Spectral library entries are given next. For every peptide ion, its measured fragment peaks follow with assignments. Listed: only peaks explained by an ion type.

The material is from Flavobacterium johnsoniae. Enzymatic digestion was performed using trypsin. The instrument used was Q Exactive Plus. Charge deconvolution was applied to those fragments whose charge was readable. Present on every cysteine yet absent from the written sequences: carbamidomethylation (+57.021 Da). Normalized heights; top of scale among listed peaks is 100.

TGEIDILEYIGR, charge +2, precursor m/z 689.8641
102.055[13.82] (imm E)
131.081[4.10] (a2+)
136.075[3.43] (imm Y)
159.076[39.75] (b2+)
175.118[4.41] (y1+)
187.071[7.93] (GE internal)
201.122[2.95] (ID-CO internal)
215.138[5.26] (EI-CO internal)
225.124[2.53] (EI-H2O internal)
229.117[3.02] (ID internal)
232.140[11.69] (y2+)
243.134[2.58] (EI internal)
260.123[4.99] (a3+)
270.108[4.58] (b3-H2O+)
288.118[63.57] (b3+)
345.224[6.29] (y3+)
358.161[2.78] (EID internal)
401.199[4.00] (b4+)
508.286[17.41] (y4+)
516.227[11.87] (b5+)
637.327[34.52] (y5+)
750.412[78.17] (y6+)
863.497[38.16] (y7+)
978.523[100.00] (y8+)
1091.598[41.16] (y9+)
How sure: 0.99

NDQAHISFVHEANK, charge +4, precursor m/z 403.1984
120.081[62.62] (imm F)
129.102[100.00] (y1-H2O+)
130.086[61.64] (y1-NH3+)
147.113[70.34] (y1+)
213.051[7.49] (b2-NH3+)
444.211[6.33] (y4-NH3+)
598.292[54.82] (y5+)
697.360[19.39] (y6+)
844.427[12.79] (y7+)
931.460[23.42] (y8+)
1181.600[22.35] (y10+)
1252.642[17.85] (y11+)
1363.660[36.17] (y12-NH3+)
How sure: 0.99

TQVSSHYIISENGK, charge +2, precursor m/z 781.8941
129.102[37.19] (y1-H2O+)
147.112[17.24] (y1+)
204.132[18.84] (y2+)
230.114[100.00] (b2+)
318.177[27.38] (y3+)
534.253[47.72] (y5+)
760.421[22.57] (y7+)
916.446[34.23] (b8+)
1234.609[29.34] (y11+)
How sure: 0.99

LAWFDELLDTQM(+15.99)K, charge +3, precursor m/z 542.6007
120.080[38.09] (imm F)
129.102[11.22] (y1-H2O+)
147.113[5.69] (y1+)
157.133[30.37] (a2+)
159.091[45.12] (imm W)
185.128[16.96] (b2+)
230.149[12.65] (y2-CH4SO+)
258.123[15.53] (AW internal)
263.101[8.47] (FD internal)
294.146[25.42] (y2+)
358.162[6.72] (DEL internal)
371.206[12.11] (b3+)
392.145[18.84] (FDE internal)
404.198[8.57] (y3-H2O+)
449.181[23.22] (WFD internal)
459.257[24.90] (y4-CH4SO+)
505.230[11.10] (FDEL internal)
523.250[44.21] (y4+)
574.281[71.00] (y5-CH4SO+)
638.278[100.00] (y5+)
687.366[46.41] (y6-CH4SO+)
733.349[10.14] (y6-H2O+)
751.365[49.95] (y6+)
762.347[12.89] (b6+)
How sure: 0.99